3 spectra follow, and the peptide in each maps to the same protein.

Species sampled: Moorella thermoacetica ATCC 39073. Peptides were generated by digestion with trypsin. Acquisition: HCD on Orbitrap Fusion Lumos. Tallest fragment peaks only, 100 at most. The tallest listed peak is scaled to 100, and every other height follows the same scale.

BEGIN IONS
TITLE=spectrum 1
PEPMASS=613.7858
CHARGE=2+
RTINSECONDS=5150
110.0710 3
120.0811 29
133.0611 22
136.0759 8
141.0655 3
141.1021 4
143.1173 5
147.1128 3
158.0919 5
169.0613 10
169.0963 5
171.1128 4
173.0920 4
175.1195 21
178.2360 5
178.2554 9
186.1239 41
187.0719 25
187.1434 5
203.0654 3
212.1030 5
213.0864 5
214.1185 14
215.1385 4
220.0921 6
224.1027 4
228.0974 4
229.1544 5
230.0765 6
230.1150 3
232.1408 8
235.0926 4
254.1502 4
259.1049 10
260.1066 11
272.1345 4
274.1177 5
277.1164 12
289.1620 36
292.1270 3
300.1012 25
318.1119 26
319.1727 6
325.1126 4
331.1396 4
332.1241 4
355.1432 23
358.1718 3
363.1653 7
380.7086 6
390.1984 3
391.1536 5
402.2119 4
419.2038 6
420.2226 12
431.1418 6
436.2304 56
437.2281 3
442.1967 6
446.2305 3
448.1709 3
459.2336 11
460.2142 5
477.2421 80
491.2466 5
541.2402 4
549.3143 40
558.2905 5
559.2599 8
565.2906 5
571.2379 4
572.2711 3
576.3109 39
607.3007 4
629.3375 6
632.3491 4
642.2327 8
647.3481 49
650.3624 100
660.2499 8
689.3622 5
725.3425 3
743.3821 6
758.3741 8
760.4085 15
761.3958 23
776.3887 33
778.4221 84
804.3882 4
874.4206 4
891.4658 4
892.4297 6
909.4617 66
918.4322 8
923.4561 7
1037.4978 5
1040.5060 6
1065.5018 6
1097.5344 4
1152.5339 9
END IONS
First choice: EGMMQTLFGGR 0.99
Assigned peaks: 650.3624 y(6) | 778.4221 y(7) | 909.4617 y(8) | 436.2304 y(4) | 549.3143 y(5) | 289.1620 y(3) | 120.0811 imm. F | 318.1119 b(3) | 300.1012 b(3)-H2O | 187.0719 b(2) | 761.3958 y(7)-NH3 | 175.1195 y(1) | 760.4085 y(7)-H2O | 260.1066 MQ internal | 169.0613 b(2)-H2O | 232.1408 y(2) | 660.2499 b(6)-H2O | 431.1418 b(4)-H2O | 1040.5060 y(9) | 892.4297 y(8)-NH3 | 380.7086 y(7)-H2O^2 | 419.2038 y(4)-NH3 | 158.0919 y(1)-NH3 | 187.1434 TL-CO internal | 212.1030 QT-H2O internal | 632.3491 y(6)-H2O | 272.1345 y(3)-NH3 | 1097.5344 y(10) | 215.1385 TL internal | 230.1150 QT internal | 448.1709 GMMQ internal | 446.2305 y(8)-H2O^2

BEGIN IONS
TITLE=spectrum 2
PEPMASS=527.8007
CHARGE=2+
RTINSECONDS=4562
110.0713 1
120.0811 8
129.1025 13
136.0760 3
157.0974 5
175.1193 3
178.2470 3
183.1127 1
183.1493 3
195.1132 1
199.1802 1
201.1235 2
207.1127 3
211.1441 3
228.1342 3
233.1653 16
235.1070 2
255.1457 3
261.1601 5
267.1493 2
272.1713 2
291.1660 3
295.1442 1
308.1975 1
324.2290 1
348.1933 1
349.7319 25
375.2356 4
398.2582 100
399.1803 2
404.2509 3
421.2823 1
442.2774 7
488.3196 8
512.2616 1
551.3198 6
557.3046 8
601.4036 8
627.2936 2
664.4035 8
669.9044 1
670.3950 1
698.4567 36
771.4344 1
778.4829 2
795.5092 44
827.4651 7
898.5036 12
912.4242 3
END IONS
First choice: GVAYLFLGSK 0.99
Assigned peaks: 129.1025 a(2) | 898.5036 y(8) | 664.4035 y(6) | 120.0811 imm. F | 827.4651 y(7) | 551.3198 y(5) | 157.0974 b(2) | 228.1342 b(3) | 136.0760 imm. Y | 291.1660 y(3) | 404.2509 y(4)
Likely co-fragmented peptide: FNHLDLGDIDGIPR, 3+, precursor 527.94. Ions: 175.1193 y(1) | 272.1713 y(2) | 399.1803 b(3) | 442.2774 y(4) | 512.2616 b(4) | 557.3046 y(5) | 627.2936 b(5) | 912.4242 b(8)

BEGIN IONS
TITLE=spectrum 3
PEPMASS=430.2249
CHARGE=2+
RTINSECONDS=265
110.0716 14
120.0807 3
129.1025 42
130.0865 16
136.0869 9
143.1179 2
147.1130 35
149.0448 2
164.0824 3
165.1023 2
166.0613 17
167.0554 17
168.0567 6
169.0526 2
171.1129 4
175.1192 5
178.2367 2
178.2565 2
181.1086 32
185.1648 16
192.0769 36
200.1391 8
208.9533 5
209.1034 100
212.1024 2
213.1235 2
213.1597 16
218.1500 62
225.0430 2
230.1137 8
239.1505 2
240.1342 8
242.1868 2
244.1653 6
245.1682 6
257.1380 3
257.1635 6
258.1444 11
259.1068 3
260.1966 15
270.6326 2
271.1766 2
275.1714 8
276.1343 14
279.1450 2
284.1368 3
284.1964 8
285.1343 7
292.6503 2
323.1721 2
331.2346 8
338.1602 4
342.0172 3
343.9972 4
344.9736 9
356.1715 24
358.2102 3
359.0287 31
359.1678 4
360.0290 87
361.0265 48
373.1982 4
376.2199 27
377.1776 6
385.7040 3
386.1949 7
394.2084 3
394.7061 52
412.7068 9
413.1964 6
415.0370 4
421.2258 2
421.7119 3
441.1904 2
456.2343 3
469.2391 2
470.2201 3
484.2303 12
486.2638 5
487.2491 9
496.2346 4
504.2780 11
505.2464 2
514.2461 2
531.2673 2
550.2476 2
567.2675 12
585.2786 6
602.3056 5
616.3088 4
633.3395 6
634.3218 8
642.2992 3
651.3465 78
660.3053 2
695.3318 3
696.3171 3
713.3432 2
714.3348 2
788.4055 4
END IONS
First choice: AHFQTQK 0.99
Assigned peaks: 209.1034 b(2) | 651.3465 y(5) | 394.7061 y(6)^2 | 129.1025 y(1)-H2O | 147.1130 y(1) | 181.1086 a(2) | 376.2199 y(3) | 356.1715 b(3) | 130.0865 y(1)-NH3 | 276.1343 FQ internal | 110.0716 imm. H | 567.2675 b(5)-H2O | 484.2303 b(4) | 258.1444 y(2)-NH3 | 504.2780 y(4) | 487.2491 y(4)-NH3 | 230.1137 QT internal | 634.3218 y(5)-NH3 | 275.1714 y(2) | 386.1949 y(6)-NH3^2 | 285.1343 HF internal | 585.2786 b(5) | 633.3395 y(5)-H2O | 413.1964 HFQ internal | 257.1635 y(2)-H2O | 486.2638 y(4)-H2O | 338.1602 b(3)-H2O | 788.4055 y(6) | 257.1380 HF-CO internal | 284.1368 b(5)-H2O^2 | 421.7119 parent-NH3^2 | 456.2343 a(4) | 695.3318 b(6)-H2O | 696.3171 b(6)-NH3 | 385.7040 y(6)-H2O^2 | 120.0807 imm. F | 358.2102 y(3)-H2O | 212.1024 QT-H2O internal | 713.3432 b(6)

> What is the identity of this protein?
Uncharacterized protein (Moth_1746, Q2RHP2).

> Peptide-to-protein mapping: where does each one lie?
AHFQTQK (179-185), GVAYLFLGSK (186-195), EGMMQTLFGGR (196-206).

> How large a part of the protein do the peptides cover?
The sequence coverage is 28 of 373 residues, equal to 8%.